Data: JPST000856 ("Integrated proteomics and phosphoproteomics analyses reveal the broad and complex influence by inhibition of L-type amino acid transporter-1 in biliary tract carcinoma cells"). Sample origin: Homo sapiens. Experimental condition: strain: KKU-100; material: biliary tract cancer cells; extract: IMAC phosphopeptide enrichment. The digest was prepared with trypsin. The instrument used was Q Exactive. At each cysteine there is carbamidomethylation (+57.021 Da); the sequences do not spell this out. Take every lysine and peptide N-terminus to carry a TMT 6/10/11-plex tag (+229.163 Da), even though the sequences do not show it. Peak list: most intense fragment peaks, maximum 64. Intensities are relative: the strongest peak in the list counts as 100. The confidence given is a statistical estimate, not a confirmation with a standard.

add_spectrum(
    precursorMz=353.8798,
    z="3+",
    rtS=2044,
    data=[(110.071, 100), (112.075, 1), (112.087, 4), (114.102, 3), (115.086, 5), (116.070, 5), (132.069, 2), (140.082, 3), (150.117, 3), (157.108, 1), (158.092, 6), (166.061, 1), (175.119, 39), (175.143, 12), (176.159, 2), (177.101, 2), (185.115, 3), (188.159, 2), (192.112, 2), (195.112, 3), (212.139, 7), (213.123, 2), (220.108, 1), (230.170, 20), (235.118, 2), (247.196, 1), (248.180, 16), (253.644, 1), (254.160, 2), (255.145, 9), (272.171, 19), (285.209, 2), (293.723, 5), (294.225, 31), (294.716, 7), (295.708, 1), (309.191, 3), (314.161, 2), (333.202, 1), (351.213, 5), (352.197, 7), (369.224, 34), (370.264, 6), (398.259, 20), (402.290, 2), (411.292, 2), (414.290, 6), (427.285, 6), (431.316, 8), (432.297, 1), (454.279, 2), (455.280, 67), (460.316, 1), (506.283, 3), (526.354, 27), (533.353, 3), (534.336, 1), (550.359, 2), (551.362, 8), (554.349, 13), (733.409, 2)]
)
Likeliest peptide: PAGVHPPR
Estimated confidence: secure
Calculated mass: 1058.6188 Da | Matched intensity: 72% | Cleavages seen: 7 of 7 | Source protein: RNA cytosine C(5)-methyltransferase NSUN2 (NSUN2, Q08J23) | Location: 760-767 | Taxon: Homo sapiens | Stretches of unproven order: none
Peak identities:
110.071 imm H
455.280 b3
175.119 y1
369.224 y3
526.354 a4
398.259 b2
230.170 intact tag
272.171 y2
554.349 b4
255.145 y2-17
352.197 y3-17
370.264 a2
427.285 a3
158.092 y1-17
351.213 y3-18
112.087 imm R-17
506.283 y4
185.115 y3^2
195.112 internal PP
254.160 y2-18
235.118 internal HP
733.409 y7
157.108 y1-18
253.644 y4^2